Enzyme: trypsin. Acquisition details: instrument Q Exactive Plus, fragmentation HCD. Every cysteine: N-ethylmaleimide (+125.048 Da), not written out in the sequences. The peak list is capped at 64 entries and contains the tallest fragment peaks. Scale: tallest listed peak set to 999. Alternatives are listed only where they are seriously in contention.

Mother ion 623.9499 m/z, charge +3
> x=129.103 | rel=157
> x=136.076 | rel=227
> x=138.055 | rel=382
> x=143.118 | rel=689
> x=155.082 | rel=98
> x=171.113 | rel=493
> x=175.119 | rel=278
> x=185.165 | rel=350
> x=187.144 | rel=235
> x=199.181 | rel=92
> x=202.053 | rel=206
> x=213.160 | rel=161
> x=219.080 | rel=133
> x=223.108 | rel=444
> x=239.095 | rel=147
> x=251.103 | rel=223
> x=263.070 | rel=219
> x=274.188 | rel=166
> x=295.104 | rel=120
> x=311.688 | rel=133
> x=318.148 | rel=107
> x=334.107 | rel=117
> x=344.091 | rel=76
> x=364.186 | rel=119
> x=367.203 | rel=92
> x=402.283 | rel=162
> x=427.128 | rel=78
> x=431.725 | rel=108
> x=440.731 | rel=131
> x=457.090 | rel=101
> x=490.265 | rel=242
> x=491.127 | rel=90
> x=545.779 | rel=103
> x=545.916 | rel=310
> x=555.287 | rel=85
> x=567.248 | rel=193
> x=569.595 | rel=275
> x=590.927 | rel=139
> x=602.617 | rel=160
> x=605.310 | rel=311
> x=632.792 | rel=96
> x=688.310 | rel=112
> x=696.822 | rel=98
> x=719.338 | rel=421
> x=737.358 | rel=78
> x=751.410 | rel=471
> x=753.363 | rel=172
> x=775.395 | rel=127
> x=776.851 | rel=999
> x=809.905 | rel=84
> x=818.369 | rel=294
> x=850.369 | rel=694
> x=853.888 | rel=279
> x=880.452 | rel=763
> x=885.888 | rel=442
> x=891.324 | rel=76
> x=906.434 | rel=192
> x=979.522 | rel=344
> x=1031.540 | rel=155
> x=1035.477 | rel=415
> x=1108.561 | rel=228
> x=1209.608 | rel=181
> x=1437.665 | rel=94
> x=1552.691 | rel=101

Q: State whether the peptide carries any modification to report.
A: Yes (oxidation on M3).

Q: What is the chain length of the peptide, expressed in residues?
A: Residues: 15.

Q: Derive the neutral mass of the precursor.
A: From (m/z − 1.00728) × 3 we get 1868.828 Da.

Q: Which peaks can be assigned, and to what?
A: 175.119 -> y1 +R, 274.188 -> y2 +V, 402.283 -> y3 +K, 311.688 -> y5(2+) +GY, 751.410 -> y6 +E, 880.452 -> y7 +E, 440.731 -> y7(2+), 979.522 -> y8 +V, 490.265 -> y8(2+), 1108.561 -> y9 +E, 1209.608 -> y10 +T, 605.310 -> y10(2+), 1437.665 -> y11 +C, 719.338 -> y11(2+), 1552.691 -> y12 +D, 776.851 -> y12(2+), 850.369 -> y13(2+) +M(+15.99), 567.248 -> y13(3+), 885.888 -> y14(2+) +A, 590.927 -> y14(3+), 171.113 -> b2 +VA, 318.148 -> b3 +M(+15.99), 891.324 -> b7, 367.203 -> y6-H2O(2+), 431.725 -> y7-H2O(2+), 545.779 -> y9-H2O(2+), 818.369 -> y13-CH4SO(2+), 853.888 -> y14-CH4SO(2+), 143.118 -> a2, 602.617 -> parent-CH4SO(3+), 219.080 -> internal AM(+15.99), 263.070 -> internal M(+15.99)D, 334.107 -> internal AM(+15.99)D, 344.091 -> internal DC, 491.127 -> internal M(+15.99)DC, 136.076 -> immonium Y

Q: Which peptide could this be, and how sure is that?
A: VAM(+15.99)DCTEVEEGYKVR [0.99]